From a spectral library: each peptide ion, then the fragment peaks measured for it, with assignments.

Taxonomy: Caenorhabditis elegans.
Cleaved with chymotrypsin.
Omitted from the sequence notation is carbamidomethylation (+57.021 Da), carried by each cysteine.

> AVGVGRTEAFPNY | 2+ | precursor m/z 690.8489
peak_mz 120.081 | intensity 6 | id imm F
peak_mz 129.102 | intensity 4
peak_mz 136.076 | intensity 10 | id imm Y
peak_mz 143.118 | intensity 12 | id a2
peak_mz 167.082 | intensity 4
peak_mz 171.113 | intensity 6 | id b2
peak_mz 182.081 | intensity 4 | id y1
peak_mz 184.108 | intensity 6 | id internal-PN-CO
peak_mz 212.103 | intensity 32 | id internal-PN
peak_mz 228.135 | intensity 4 | id b3
peak_mz 230.114 | intensity 2
peak_mz 262.071 | intensity 3
peak_mz 279.098 | intensity 7 | id y2-NH3
peak_mz 296.125 | intensity 13 | id y2
peak_mz 299.208 | intensity 2
peak_mz 330.145 | intensity 8
peak_mz 376.151 | intensity 12 | id y3-NH3
peak_mz 393.178 | intensity 31 | id y3
peak_mz 540.246 | intensity 3 | id y4
peak_mz 540.326 | intensity 3 | id b6
peak_mz 671.349 | intensity 5
peak_mz 742.422 | intensity 4 | id a8
peak_mz 770.417 | intensity 19 | id b8
peak_mz 790.423 | intensity 4
peak_mz 813.459 | intensity 9 | id a9
peak_mz 818.417 | intensity 8
peak_mz 840.469 | intensity 2
peak_mz 841.454 | intensity 29 | id b9
peak_mz 889.464 | intensity 2
peak_mz 917.487 | intensity 3
peak_mz 942.517 | intensity 2
peak_mz 960.527 | intensity 100 | id a10
peak_mz 988.523 | intensity 72 | id b10
peak_mz 1029.513 | intensity 3
peak_mz 1054.498 | intensity 8 | id y9
peak_mz 1171.622 | intensity 2 | id a12
peak_mz 1193.560 | intensity 2 | id y11-NH3
peak_mz 1199.617 | intensity 4 | id b12
peak_mz 1200.604 | intensity 11
peak_mz 1210.586 | intensity 16 | id y11
Probability: 99%

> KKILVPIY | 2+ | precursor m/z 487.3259
peak_mz 120.081 | intensity 26
peak_mz 129.102 | intensity 16
peak_mz 136.076 | intensity 24 | id imm Y
peak_mz 165.055 | intensity 32
peak_mz 182.081 | intensity 47 | id y1
peak_mz 183.149 | intensity 59
peak_mz 188.071 | intensity 32
peak_mz 205.097 | intensity 32
peak_mz 211.144 | intensity 30
peak_mz 227.176 | intensity 10
peak_mz 229.155 | intensity 15
peak_mz 257.198 | intensity 11 | id b2
peak_mz 298.206 | intensity 14
peak_mz 303.198 | intensity 27
peak_mz 312.204 | intensity 13
peak_mz 329.196 | intensity 11
peak_mz 352.166 | intensity 25
peak_mz 371.740 | intensity 45
peak_mz 385.738 | intensity 12
peak_mz 392.219 | intensity 17 | id y3
peak_mz 399.247 | intensity 21
peak_mz 467.335 | intensity 12
peak_mz 510.315 | intensity 59
peak_mz 528.266 | intensity 19
peak_mz 552.424 | intensity 19
peak_mz 554.439 | intensity 10 | id a5
peak_mz 566.403 | intensity 24
peak_mz 580.419 | intensity 39
peak_mz 582.434 | intensity 53 | id b5
peak_mz 595.405 | intensity 52
peak_mz 623.400 | intensity 28
peak_mz 634.466 | intensity 11
peak_mz 650.497 | intensity 13
peak_mz 651.492 | intensity 100 | id a6
peak_mz 657.383 | intensity 11
peak_mz 679.487 | intensity 55 | id b6
peak_mz 742.473 | intensity 18
peak_mz 763.433 | intensity 13
peak_mz 764.577 | intensity 17 | id a7
peak_mz 792.572 | intensity 15 | id b7
Probability: 98%

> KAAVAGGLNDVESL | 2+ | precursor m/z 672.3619
peak_mz 129.102 | intensity 9
peak_mz 132.102 | intensity 21 | id y1
peak_mz 155.118 | intensity 4
peak_mz 171.113 | intensity 4 | id internal-AV
peak_mz 173.129 | intensity 14
peak_mz 186.124 | intensity 6
peak_mz 188.071 | intensity 4
peak_mz 199.071 | intensity 6 | id internal-ES-H2O
peak_mz 201.124 | intensity 8 | id y2-H2O
peak_mz 205.097 | intensity 7
peak_mz 217.082 | intensity 5 | id internal-ES
peak_mz 219.134 | intensity 46 | id y2
peak_mz 230.077 | intensity 7 | id internal-ND
peak_mz 271.177 | intensity 6 | id b3
peak_mz 312.156 | intensity 5
peak_mz 313.224 | intensity 4
peak_mz 330.166 | intensity 6 | id y3-H2O
peak_mz 342.251 | intensity 6 | id a4
peak_mz 370.246 | intensity 16 | id b4
peak_mz 428.251 | intensity 6
peak_mz 441.283 | intensity 13 | id b5
peak_mz 457.204 | intensity 5
peak_mz 498.304 | intensity 6 | id b6
peak_mz 513.341 | intensity 4
peak_mz 528.242 | intensity 9
peak_mz 541.336 | intensity 6
peak_mz 555.326 | intensity 9 | id b7
peak_mz 627.311 | intensity 4
peak_mz 668.411 | intensity 19 | id b8
peak_mz 753.310 | intensity 4
peak_mz 782.454 | intensity 11 | id b9
peak_mz 822.330 | intensity 5
peak_mz 839.341 | intensity 6
peak_mz 879.469 | intensity 4 | id b10-H2O
peak_mz 897.479 | intensity 100 | id b10
peak_mz 925.434 | intensity 4
peak_mz 953.427 | intensity 5
peak_mz 968.554 | intensity 5 | id a11
peak_mz 996.548 | intensity 22 | id b11
peak_mz 1125.589 | intensity 14 | id b12
Probability: 99%

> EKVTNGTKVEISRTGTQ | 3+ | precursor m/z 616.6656
peak_mz 173.092 | intensity 4
peak_mz 183.149 | intensity 36
peak_mz 186.087 | intensity 4
peak_mz 201.124 | intensity 3
peak_mz 211.144 | intensity 32
peak_mz 215.139 | intensity 4
peak_mz 217.082 | intensity 6
peak_mz 234.108 | intensity 51
peak_mz 240.134 | intensity 14 | id b2-H2O
peak_mz 252.134 | intensity 19
peak_mz 270.145 | intensity 13
peak_mz 294.182 | intensity 9
peak_mz 312.171 | intensity 3
peak_mz 312.192 | intensity 41
peak_mz 330.203 | intensity 6
peak_mz 339.204 | intensity 4 | id b3-H2O
peak_mz 355.234 | intensity 10
peak_mz 357.213 | intensity 4 | id b3
peak_mz 365.219 | intensity 5
peak_mz 383.229 | intensity 10
peak_mz 426.236 | intensity 13
peak_mz 444.246 | intensity 100
peak_mz 466.266 | intensity 4
peak_mz 484.278 | intensity 5
peak_mz 488.246 | intensity 4
peak_mz 510.243 | intensity 6
peak_mz 560.256 | intensity 4
peak_mz 572.308 | intensity 3 | id b5
peak_mz 594.306 | intensity 4
peak_mz 598.324 | intensity 12
peak_mz 649.328 | intensity 9 | id y6
peak_mz 695.870 | intensity 6 | id y13++
peak_mz 762.411 | intensity 9 | id y7
peak_mz 788.352 | intensity 4
peak_mz 796.429 | intensity 8
peak_mz 891.454 | intensity 17 | id y8
peak_mz 990.523 | intensity 14 | id y9
peak_mz 1118.618 | intensity 3 | id y10
peak_mz 1232.589 | intensity 18
peak_mz 1491.776 | intensity 8 | id y14
Probability: 99%

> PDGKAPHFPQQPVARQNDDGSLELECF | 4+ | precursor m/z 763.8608
peak_mz 166.086 | intensity 30 | id y1
peak_mz 213.087 | intensity 17 | id b2
peak_mz 215.139 | intensity 14 | id internal-LE-CO
peak_mz 229.155 | intensity 11
peak_mz 235.119 | intensity 20 | id internal-PH
peak_mz 243.134 | intensity 27 | id internal-LE
peak_mz 263.085 | intensity 22
peak_mz 272.070 | intensity 19
peak_mz 280.112 | intensity 16
peak_mz 308.107 | intensity 39 | id y2-H2O
peak_mz 326.117 | intensity 100 | id y2
peak_mz 354.177 | intensity 13 | id internal-PQQ
peak_mz 398.204 | intensity 15 | id b4
peak_mz 451.230 | intensity 20 | id b5-H2O
peak_mz 469.241 | intensity 20 | id b5
peak_mz 597.339 | intensity 26
peak_mz 642.398 | intensity 18
peak_mz 703.354 | intensity 12 | id b7
peak_mz 850.423 | intensity 56 | id b8
peak_mz 896.425 | intensity 15
peak_mz 1022.470 | intensity 13
peak_mz 1040.480 | intensity 13
peak_mz 1075.530 | intensity 15 | id b10
peak_mz 1156.068 | intensity 11
peak_mz 1203.591 | intensity 35 | id b11
peak_mz 1282.606 | intensity 31
peak_mz 1375.637 | intensity 17
peak_mz 1635.773 | intensity 21
peak_mz 1983.982 | intensity 17 | id b18
peak_mz 2099.012 | intensity 24 | id b19
peak_mz 2156.035 | intensity 28 | id b20
peak_mz 2214.073 | intensity 12
peak_mz 2225.055 | intensity 86 | id b21-H2O
peak_mz 2243.065 | intensity 88 | id b21
peak_mz 2273.107 | intensity 15
peak_mz 2328.151 | intensity 18 | id a22
peak_mz 2339.139 | intensity 18 | id b22-NH3
peak_mz 2356.147 | intensity 25 | id b22
peak_mz 2468.177 | intensity 20 | id b23-NH3
peak_mz 2485.193 | intensity 50 | id b23
Probability: 98%